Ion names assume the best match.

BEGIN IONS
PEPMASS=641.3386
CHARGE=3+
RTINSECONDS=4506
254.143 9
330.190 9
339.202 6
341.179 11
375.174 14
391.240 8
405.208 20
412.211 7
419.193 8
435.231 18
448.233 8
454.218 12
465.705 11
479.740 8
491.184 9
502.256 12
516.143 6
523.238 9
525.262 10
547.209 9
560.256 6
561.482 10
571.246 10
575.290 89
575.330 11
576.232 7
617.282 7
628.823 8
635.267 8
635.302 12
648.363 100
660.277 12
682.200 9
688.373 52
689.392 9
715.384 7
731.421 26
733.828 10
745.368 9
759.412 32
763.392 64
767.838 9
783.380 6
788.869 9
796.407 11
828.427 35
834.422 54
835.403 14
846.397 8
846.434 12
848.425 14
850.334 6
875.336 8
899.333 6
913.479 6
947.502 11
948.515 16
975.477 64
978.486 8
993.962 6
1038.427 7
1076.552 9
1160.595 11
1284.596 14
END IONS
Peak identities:
| m/z | ion |
|---|---|
| 648.363 | y5 |
| 763.392 | y6 |
| 834.422 | y7 |
| 947.502 | y8 |
| 1076.552 | y9 |
| 419.193 | b3 |
| 575.290 | b5 |
| 688.373 | b6 |
| 759.412 | b7 |
| 846.434 | b8 |
| 975.477 | b9 |
| 745.368 | y6-H2O |
| 715.384 | y13-NH3^2 |
| 828.427 | b8-H2O |
| 479.740 | b9-NH3^2 |
| 628.823 | b12-H2O^2 |
| 339.202 | int PQL |
| 405.208 | int QLY |
Possible peptides:
* RFDGVLASELADPQLYK - 99%
Molecular formula: C87H136N22O27 | Theoretical neutral mass: 1920.9945 Da | Error: -0.3 ppm | Backbone bonds with an ion: 9 of 16 | Source protein: Methionine--tRNA ligase (metG, Q8X7E7) | Protein positions: 404-420 | Organism: Escherichia coli | Order taken from the database: R1-D3, G4-V5, P13-K17

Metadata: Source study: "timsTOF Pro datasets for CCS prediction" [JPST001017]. In terms of species, the sample is from Escherichia coli. Sample conditions: run type: fraction series; extract: tryptic digest, SCX StageTip fractionation; fraction: SCX fraction 1. Digestion protease: trypsin. MS/MS acquired on timsTOF Pro.